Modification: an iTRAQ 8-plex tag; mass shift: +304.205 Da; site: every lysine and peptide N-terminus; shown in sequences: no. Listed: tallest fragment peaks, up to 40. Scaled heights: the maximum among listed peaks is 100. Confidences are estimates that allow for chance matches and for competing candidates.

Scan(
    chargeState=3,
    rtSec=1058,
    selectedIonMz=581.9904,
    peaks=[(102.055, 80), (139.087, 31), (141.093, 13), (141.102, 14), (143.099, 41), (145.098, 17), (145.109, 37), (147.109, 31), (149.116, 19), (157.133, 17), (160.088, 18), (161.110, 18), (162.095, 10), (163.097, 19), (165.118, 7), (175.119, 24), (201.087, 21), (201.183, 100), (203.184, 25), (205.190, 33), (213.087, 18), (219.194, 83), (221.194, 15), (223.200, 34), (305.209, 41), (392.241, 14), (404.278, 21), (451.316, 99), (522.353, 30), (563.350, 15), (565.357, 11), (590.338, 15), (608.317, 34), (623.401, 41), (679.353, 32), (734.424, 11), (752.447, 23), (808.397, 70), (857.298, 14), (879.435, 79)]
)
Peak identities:
mz,ion
451.316,y(1) +K
522.353,y(2) +A
623.401,y(3) +T
752.447,y(4) +E
392.241,b(1) +S
608.317,b(3) +SE
679.353,b(4) +A
808.397,b(5) +E
879.435,b(6) +A
102.055,E immonium
305.209,tag ion
Proposed peptide: SSEAEAIETAK
Probability correct: 0.99
Elemental formula: C60[13C]14H126N18[15N]2O27
Backbone bonds with an ion: 9 of 10
Taxon: Acanthochromis polyacanthus
Observed mass: 1742.949 Da
Order not shown by the fragments: S2-E3

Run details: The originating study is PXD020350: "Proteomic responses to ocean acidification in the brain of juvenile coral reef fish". Origin (species): Acanthochromis polyacanthus. Conditions of this sample: material: whole brain; time: juvenile, 5 weeks old; extract: protein, tryptic peptides, SCX fractionated; mixed channels: control and elevated CO2 (short-term, long-term, inter-generational) for sensitive and tolerant parental phenotypes. Protease used: trypsin. Measurements were performed with Q Exactive HF as the instrument.